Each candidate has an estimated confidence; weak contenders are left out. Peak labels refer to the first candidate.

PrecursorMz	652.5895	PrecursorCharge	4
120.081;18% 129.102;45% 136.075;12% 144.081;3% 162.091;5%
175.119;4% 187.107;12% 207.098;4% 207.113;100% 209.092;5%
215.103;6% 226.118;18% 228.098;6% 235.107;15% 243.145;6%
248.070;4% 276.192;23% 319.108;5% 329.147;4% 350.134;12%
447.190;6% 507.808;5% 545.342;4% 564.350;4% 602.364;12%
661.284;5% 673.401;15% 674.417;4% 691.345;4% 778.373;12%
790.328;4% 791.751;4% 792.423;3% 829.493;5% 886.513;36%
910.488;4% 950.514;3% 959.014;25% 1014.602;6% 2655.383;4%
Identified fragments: [(175.119, "y1"), (545.342, "y5"), (602.364, "y6"), (673.401, "y7"), (829.493, "y9"), (886.513, "y10"), (1014.602, "y11"), (507.808, "y11++"), (564.350, "y12++"), (910.488, "y18++"), (959.014, "y19++"), (791.751, "y23+++"), (235.107, "b2"), (350.134, "b3"), (691.345, "b6"), (207.113, "a2"), (187.107, "internal DV-CO"), (215.103, "internal DV"), (243.145, "internal NK"), (329.147, "internal DVN"), (447.190, "internal PGYE"), (661.284, "internal PGYEVD"), (120.081, "imm(F)"), (136.075, "imm(Y)")]
Ranking:
  SFDVNKPGYEVDEIKGGVAGGSILR (prob. 99%)
Mods: none; Molecular formula: C115H183N31O38; Calculated mass: 2606.3340 Da; Precursor error: -2.0 ppm; Bond coverage: 12 of 24; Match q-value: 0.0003; Stretches of unproven order: S1-F2, V4-K6, G8-E13, G17-V18, G21-L24

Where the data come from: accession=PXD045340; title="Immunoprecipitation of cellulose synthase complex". The sample is from Arabidopsis thaliana. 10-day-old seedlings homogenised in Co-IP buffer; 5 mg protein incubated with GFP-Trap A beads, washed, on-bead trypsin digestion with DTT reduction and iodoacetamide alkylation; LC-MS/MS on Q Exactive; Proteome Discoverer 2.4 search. The sample: material: seedlings; genotype: expressing LTi6b-GFP; treatment: control bait LTi6b-GFP; time: 10 days old; extract: GFP-Trap immunoprecipitation, on-bead trypsin digest. Protein cleavage by trypsin. Run on Q Exactive, fragmented with HCD.